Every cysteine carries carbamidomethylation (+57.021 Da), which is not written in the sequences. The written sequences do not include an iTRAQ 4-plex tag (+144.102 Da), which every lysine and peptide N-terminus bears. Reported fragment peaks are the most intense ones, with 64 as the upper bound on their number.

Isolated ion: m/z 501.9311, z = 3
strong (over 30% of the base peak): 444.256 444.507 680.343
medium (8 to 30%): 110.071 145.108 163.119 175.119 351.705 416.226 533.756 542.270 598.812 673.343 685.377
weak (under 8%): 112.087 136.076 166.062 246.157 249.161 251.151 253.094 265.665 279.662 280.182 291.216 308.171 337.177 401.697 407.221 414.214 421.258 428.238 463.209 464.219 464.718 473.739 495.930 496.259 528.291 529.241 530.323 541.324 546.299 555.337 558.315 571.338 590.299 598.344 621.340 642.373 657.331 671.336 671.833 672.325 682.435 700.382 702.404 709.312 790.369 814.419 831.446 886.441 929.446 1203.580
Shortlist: {"YLHDESGLNRR": "99%"}
Mods: only the fixed ones | Error: +0.2 ppm | Explained intensity: 41% | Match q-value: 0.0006 | Protein match: Septin-2 (SEPTIN2, Q15019) | Protein positions: 129-139 | Organism: Homo sapiens | Order not fixed by the main ion series: S6-R10
Marked peaks: [(175.119, "y1 +R"), (702.404, "y6"), (351.705, "y6++"), (831.446, "y7 +E"), (416.226, "y7++"), (473.739, "y8++ +D"), (542.270, "y9++ +H"), (598.812, "y10++ +L"), (308.171, "b1 +Y"), (421.258, "b2 +L"), (558.315, "b3 +H"), (279.662, "b3++"), (673.343, "b4 +D"), (337.177, "b4++"), (401.697, "b5++ +E"), (428.238, "y3-NH3"), (541.324, "y4-NH3"), (598.344, "y5-NH3"), (685.377, "y6-NH3"), (814.419, "y7-NH3"), (407.221, "y7-H2O++"), (929.446, "y8-NH3"), (533.756, "y9-NH3++"), (590.299, "y10-NH3++"), (464.718, "b7-H2O++"), (280.182, "a1"), (530.323, "a3"), (495.930, "precursor-H2O+++"), (496.259, "precursor-NH3+++"), (110.071, "imm. H"), (112.087, "imm. R-NH3"), (136.076, "imm. Y"), (145.108, "whole tag")]

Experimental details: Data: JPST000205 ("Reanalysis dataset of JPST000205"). Biological source: Homo sapiens. Quantitative proteomics comparing a metastatic clone of the colorectal cancer cell line HCT116 with its non-metastatic parent clone. Samples were iTRAQ 4-plex labelled (metastatic: 116/117. Conditions of this sample: strain: HCT116; material: cells; health: colorectal cancer; itraq mix: metastatic clone (116, 117) vs non-metastatic parent clone (114, 115). The protease here was trypsin. These spectra were measured on LTQ Orbitrap Velos.